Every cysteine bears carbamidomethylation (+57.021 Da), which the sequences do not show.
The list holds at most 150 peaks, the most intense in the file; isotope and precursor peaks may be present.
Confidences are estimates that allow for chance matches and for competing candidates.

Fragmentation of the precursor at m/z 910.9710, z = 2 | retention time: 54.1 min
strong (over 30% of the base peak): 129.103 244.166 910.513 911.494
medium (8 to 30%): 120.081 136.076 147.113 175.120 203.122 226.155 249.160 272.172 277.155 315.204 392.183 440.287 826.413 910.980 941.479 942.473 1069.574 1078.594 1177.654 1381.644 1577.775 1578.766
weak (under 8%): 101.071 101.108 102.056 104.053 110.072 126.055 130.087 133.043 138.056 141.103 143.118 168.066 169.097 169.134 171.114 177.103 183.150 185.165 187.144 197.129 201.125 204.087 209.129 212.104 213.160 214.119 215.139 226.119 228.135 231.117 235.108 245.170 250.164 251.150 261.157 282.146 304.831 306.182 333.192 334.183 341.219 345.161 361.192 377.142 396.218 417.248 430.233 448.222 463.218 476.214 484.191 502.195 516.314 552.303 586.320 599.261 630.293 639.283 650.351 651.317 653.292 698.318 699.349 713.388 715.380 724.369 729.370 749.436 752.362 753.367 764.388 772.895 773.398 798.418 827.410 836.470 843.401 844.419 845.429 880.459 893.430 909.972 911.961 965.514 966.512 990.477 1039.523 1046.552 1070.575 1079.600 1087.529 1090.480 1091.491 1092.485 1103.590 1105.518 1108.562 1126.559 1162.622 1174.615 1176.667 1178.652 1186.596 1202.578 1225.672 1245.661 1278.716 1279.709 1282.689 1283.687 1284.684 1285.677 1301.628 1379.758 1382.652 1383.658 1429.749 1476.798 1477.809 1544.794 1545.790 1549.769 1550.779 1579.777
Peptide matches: {"YIDFGGVKPMGSEPVPK": "99%"}
PTMs: none
Molecular formula: C84H129N19O24S
Monoisotopic mass: 1819.9179 Da
Precursor error: +5.3 ppm
Matched intensity: 48%
Bonds covered: 12 of 16
Protein: Electrogenic aspartate/glutamate antiporter SLC25A13, mitochondrial (SLC25A13, Q9UJS0)
Residues: 608-624
Organism: Homo sapiens
Measured neutral mass: 1819.927 Da
Stretches of unproven order: Y1-I2, G11-E13, P14-V15
Fragment annotation: 101.108 is imm(K), 102.056 is imm(E), 104.053 is imm(M), 120.081 is imm(F), 129.103 is y1-18, 130.087 is y1-17, 136.076 is imm(Y), 147.113 is y1, 169.134 is int. PV-28, 197.129 is int. PV, 214.119 is int. GGV, 226.155 is y2-18, 244.166 is y2, 245.170 is y2 M+1, 249.160 is a2, 250.164 is a2 M+1, 277.155 is b2, 392.183 is b3, 440.287 is y4, 502.195 is int. PMGSE, 552.303 is y5-17, 653.292 is b6, 713.388 is y7, 715.380 is y14^2+, 724.369 is a7, 752.362 is b7, 753.367 is b7 M+1, 764.388 is y15-17^2+, 772.895 is y15^2+, 773.398 is y15^2+ M+1, 826.413 is y8-18, 827.410 is y8-18 M+1, 844.419 is y8, 845.429 is y8 M+1, 880.459 is b8, 941.479 is y9, 1069.574 is y10, 1070.575 is y10 M+1, 1108.562 is b10, 1225.672 is y12, 1282.689 is y13, 1283.687 is y13 M+1, 1284.684 is y13 M+2, 1285.677 is y13 M+3, 1381.644 is b13, 1382.652 is b13 M+1, 1383.658 is b13 M+2, 1429.749 is y14, 1544.794 is y15, 1545.790 is y15 M+1, 1549.769 is a15, 1550.779 is a15 M+1, 1577.775 is b15, 1578.766 is b15 M+1, 1579.777 is b15 M+2
Probable second peptide in the scan: MVNPTTVLESPHSLPAK, charge 2, m/z 910.98; its peaks: 231.117 is b2, 315.204 is y3, 345.161 is b3, 749.436 is y7, 836.470 is y8, 965.514 is y9, 1078.594 is y10, 1177.654 is y11, 1278.716 is y12, 1379.758 is y13

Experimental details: Taxonomy: Homo sapiens. The sample: material: liver tissue; method: LC-MS/MS, Q Exactive HF. Fragmentation | HCD.